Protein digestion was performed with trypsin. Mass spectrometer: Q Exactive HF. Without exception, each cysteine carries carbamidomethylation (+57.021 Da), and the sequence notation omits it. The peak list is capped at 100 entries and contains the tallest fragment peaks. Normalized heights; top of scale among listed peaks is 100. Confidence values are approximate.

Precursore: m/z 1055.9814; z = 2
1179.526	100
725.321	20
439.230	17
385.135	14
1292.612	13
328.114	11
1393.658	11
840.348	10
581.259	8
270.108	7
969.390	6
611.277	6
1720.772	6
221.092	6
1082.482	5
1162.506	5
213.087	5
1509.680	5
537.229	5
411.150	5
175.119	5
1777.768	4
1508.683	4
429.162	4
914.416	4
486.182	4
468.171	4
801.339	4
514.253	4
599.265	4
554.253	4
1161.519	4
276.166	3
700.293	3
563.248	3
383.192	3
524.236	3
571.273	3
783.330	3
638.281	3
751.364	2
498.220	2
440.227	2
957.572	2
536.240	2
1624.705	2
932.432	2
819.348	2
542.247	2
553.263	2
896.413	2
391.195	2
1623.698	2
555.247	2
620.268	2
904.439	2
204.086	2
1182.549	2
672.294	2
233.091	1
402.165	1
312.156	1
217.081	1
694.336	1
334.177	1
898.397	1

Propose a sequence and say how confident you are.
1) YGLGPDDTLPLEDNGDYTR: 0.99

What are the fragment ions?
y1 at 175.119 | int(PD) at 213.087 | int(DT) at 217.081 | b2 at 221.092 | int(GPD) at 270.108 | y2 at 276.166 | int(PDD) at 328.114 | b3 at 334.177 | int(LGPD) at 383.192 | int(GPDD) at 385.135 | b4 at 391.195 | int(PDDT) at 429.162 | y3 at 439.230 | y4-H2O at 536.240 | y4-NH3 at 537.229 | int(PDDTL) at 542.247 | y4 at 554.253 | y10-H2O^2 at 581.259 | y5 at 611.277 | b7-H2O at 700.293 | y6 at 725.321 | b8-H2O at 801.339 | b8 at 819.348 | y7 at 840.348 | a9 at 904.439 | b9-H2O at 914.416 | b9 at 932.432 | y8 at 969.390 | y9 at 1082.482 | y10-H2O at 1161.519 | y10-NH3 at 1162.506 | y10 at 1179.526 | y11 at 1292.612 | y12 at 1393.658 | y13 at 1508.683 | y13 iso1 at 1509.680 | y14 at 1623.698 | y14 iso1 at 1624.705 | y15 at 1720.772 | y16 at 1777.768

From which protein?
Nucleoside phosphorylase domain-containing protein (LOC100792205, I1K9C4), residues 185 to 203; the same sequence is also encoded elsewhere (other genes: 2).

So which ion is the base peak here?
m/z 1179.526 is identified as y10, representing the last 10 residues (PLEDNGDYTR), charge 1+.